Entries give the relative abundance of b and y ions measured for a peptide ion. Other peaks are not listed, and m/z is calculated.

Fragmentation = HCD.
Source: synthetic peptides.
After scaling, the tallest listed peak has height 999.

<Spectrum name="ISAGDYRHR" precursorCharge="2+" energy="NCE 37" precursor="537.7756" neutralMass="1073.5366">
<x>175.119 201.123 312.178 316.175 402.199 437.718 481.234 763.373 874.428 900.432 961.460</x>
<ab>999 180 180 899 50 80 270 160 100 140 70</ab>
<assignment>"y1" "b2" "y2" "y4 2+" "y6 2+" "y7 2+" "y8 2+" "b7" "y7" "b8" "y8"</assignment>
</Spectrum>

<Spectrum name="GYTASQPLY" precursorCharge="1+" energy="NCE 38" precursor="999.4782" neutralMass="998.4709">
<x>182.081 221.092 295.165 322.140 392.218 393.177 480.209</x>
<ab>186 859 697 999 534 116 93</ab>
<assignment>"y1" "b2" "y2" "b3" "y3" "b4" "b5"</assignment>
</Spectrum>

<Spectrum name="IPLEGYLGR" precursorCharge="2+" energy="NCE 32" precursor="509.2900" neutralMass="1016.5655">
<x>175.119 211.144 232.140 324.228 345.224 404.222 452.748 508.288 565.309 694.352 807.436 904.489</x>
<ab>50 340 30 20 30 10 999 50 460 939 739 350</ab>
<assignment>"y1" "b2" "y2" "b3" "y3" "y7 2+" "y8 2+" "y4" "y5" "y6" "y7" "y8"</assignment>
</Spectrum>

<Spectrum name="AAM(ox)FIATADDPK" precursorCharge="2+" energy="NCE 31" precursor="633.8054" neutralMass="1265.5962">
<x>143.081 147.113 244.166 290.117 359.193 437.185 545.257 550.269 562.768 621.307 646.304 717.341 722.354 830.425 977.494 1124.529</x>
<ab>90 60 999 619 70 320 120 110 70 40 280 919 10 420 450 30</ab>
<assignment>"b2" "y1" "y2" "b3" "y3" "b4" "y5" "b5" "y10 2+" "b6" "y6" "y7" "b7" "y8" "y9" "y10"</assignment>
</Spectrum>